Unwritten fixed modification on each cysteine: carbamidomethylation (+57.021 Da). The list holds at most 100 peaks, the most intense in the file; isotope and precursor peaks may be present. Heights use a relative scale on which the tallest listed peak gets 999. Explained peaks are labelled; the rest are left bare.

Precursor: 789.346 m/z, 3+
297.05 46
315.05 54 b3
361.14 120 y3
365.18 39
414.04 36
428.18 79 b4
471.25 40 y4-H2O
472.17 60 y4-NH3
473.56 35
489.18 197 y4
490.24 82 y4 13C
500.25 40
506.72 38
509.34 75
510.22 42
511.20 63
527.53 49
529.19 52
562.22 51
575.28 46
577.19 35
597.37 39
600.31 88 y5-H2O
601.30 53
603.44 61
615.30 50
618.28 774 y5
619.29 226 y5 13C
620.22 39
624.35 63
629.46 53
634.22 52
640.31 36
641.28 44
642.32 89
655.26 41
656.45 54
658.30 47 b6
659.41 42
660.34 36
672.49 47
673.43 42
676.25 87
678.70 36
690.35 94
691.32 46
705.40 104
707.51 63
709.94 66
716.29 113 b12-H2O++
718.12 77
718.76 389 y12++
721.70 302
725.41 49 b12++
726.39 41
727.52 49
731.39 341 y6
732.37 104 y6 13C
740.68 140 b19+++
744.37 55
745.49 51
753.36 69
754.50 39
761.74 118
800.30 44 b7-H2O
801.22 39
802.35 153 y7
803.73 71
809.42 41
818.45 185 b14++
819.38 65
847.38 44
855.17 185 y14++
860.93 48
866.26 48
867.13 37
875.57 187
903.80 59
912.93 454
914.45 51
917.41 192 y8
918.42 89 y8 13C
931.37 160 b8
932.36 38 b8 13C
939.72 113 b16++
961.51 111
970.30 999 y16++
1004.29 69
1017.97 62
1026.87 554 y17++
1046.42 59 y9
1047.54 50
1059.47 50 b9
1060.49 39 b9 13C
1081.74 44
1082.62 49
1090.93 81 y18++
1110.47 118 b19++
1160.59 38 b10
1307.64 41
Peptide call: ADQLDDCIKTCEDAIEQGRE [0.99]
Molecular formula: C93H152N28O40S2
Explained intensity: 58%
Cleavages seen: 15 of 19
From protein: Heat shock protein sti1 homolog (sti1, Q9USI5)
Neutral mass: 2365.016 Da
Residues the ladder does not order: A1-D2, C7-I8, G18-R19

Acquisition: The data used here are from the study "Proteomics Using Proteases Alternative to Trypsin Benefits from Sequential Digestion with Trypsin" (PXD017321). The sample was obtained from Schizosaccharomyces pombe OY26. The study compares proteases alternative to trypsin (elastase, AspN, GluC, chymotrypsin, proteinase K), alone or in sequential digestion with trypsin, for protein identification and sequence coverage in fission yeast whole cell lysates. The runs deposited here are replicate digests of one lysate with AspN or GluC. The sample: strain: oy26; material: whole cell lysate; extract: in-gel digest with GluC. The protease used was Glu-C. Spectra from LTQ Orbitrap Elite, fragmentation method CID. Low-resolution MS/MS; allow 0.5 m/z on fragment masses.